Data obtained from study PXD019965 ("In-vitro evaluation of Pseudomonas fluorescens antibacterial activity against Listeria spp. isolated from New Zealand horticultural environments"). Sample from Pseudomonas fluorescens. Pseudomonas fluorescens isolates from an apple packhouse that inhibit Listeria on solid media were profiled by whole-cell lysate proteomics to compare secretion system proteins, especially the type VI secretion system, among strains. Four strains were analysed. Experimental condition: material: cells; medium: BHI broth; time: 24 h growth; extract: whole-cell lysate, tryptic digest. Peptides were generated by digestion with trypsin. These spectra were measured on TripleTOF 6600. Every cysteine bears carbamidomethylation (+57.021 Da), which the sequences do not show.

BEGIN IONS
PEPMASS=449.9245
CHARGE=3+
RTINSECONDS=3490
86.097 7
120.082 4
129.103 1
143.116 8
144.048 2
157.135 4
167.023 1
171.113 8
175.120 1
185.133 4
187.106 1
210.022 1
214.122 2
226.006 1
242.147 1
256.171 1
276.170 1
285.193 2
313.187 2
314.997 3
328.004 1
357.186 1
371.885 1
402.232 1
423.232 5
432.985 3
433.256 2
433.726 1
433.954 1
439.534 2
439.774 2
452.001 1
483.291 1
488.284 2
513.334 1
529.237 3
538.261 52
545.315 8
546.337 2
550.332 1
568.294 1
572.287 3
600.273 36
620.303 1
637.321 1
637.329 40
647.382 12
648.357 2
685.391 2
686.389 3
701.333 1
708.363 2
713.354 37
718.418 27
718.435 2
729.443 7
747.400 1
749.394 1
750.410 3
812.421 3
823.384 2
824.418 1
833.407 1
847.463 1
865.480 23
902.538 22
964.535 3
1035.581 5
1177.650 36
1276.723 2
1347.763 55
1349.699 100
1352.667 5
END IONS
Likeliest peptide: AVAAAVFGDATKVK
Match probability: 0.99
Mods: none
Precursor mass error: -3.1 ppm
Bonds covered: 7 of 13
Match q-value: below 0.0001
Residues the ladder does not order: G8-K14
Annotated peaks: 1347.763 precursor, 1177.650 y12, 718.418 y7, 865.480 y8, 143.116 a2, 171.113 b2, 1035.581 y10, 120.082 immonium F, 964.535 y9, 1276.723 y13, 313.187 b4, 285.193 a4, 129.103 y1-H2O, 483.291 b6, 242.147 b3, 847.463 y8-H2O
Probable co-eluting peptide: ERGDAALVDFTR, 3+, precursor 450.56. Ions: 175.120 y1, 423.232 y3, 529.237 b5, 538.261 y4, 600.273 b6, 637.329 y5, 713.354 b7, 750.410 y6, 812.421 b8